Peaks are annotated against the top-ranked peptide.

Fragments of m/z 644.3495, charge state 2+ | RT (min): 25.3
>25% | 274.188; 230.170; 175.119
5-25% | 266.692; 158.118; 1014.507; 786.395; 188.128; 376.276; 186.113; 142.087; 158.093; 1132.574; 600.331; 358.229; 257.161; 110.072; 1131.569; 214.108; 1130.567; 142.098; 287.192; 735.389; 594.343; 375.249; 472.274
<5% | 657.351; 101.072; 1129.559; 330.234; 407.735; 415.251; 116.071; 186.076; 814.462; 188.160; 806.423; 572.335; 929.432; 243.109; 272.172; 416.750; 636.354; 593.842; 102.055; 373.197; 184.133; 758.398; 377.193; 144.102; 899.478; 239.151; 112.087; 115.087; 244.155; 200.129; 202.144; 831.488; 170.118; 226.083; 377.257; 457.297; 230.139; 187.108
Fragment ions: 175.119 y1 +R | 274.188 y2 +V | 287.192 b1 +(+229.16)-G | 358.229 b2 +A | 415.251 b3 +G | 472.274 b4 +G | 600.331 b5 +Q | 657.351 b6 +G | 786.395 b7 +Q(+0.98) | 899.478 b8 +L | 1014.507 b9 +D | 158.093 y1-NH3 | 257.161 y2-NH3 | 330.234 a2 | 572.335 a5 | 758.398 a7 | 243.109 GGQ internal | 101.072 immonium Q | 112.087 immonium R-NH3 | 230.170 intact tag
Proposed peptides:
1. (+229.16)-GAGGQGQ(+0.98)LDVR (0.99)
Mods: a TMT 6/10/11-plex tag on the N-terminus and deamidation on Q7; Monoisotopic mass: 1286.6782 Da; Precursor error: +4.9 ppm; Explained intensity: 54%; Cleavages seen: 10 of 10; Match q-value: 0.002; Protein match: Filamin-C (Flnc, Q8VHX6); Species: Mus musculus; Precursor neutral mass: 1286.684 Da; Order taken from the database: none

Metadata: The analysed material came from Mus musculus. Sample conditions: strain: C57BL/6 background; material: tibialis anterior muscle; health: mixed: healthy and Duchenne muscular dystrophy models; time: 16 weeks of age; multiplexed genotypes: wild type, mdx, mdx52 (3 mice each); fraction: IEF fraction 38. The digestion used trypsin. Instrument: Q Exactive, HCD.